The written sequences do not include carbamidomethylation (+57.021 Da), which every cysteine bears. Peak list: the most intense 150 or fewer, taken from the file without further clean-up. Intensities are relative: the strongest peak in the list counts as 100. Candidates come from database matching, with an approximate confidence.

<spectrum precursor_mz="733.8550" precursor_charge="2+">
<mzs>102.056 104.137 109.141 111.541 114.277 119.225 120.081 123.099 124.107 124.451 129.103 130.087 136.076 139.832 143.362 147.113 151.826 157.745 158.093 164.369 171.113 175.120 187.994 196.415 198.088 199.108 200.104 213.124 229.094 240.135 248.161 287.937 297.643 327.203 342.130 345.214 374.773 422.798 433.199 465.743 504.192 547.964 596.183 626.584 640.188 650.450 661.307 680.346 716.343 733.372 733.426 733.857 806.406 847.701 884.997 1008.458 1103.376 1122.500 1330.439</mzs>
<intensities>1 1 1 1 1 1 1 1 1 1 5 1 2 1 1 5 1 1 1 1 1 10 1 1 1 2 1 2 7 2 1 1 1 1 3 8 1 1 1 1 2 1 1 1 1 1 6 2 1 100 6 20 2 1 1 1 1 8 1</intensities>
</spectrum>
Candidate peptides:
1) GGNRFEPYSNPTK | 0.99
Elemental formula: C64H95N19O21
Calculated mass: 1465.6950 Da
Error: +0.3 ppm
Matched intensity: 32%
Bond coverage: 6 of 12
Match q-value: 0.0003
Source protein: Heterogeneous nuclear ribonucleoprotein M (Hnrnpm, Q9D0E1)
Organism: Mus musculus
Order taken from the database: G1-N3, R4-E6, P7-S9
What each peak is: {"102.056": "imm E", "120.081": "imm F", "129.103": "y1-H2O+", "130.087": "y1-NH3+", "136.076": "imm Y", "147.113": "y1+", "171.113": "internal PT-CO", "199.108": "internal PT", "229.094": "b3+", "248.161": "y2+", "327.203": "y3-H2O+", "345.214": "y3+", "661.307": "b6+", "733.857": "prec++", "806.406": "y7+", "1008.458": "b9+", "1122.500": "b10+"}

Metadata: Species sampled: Mus musculus. The peptides come from proteins digested with trypsin. Instrument for these spectra: Q Exactive HF. Fragment m/z values are singly charged equivalents where a charge could be assigned, and as recorded otherwise.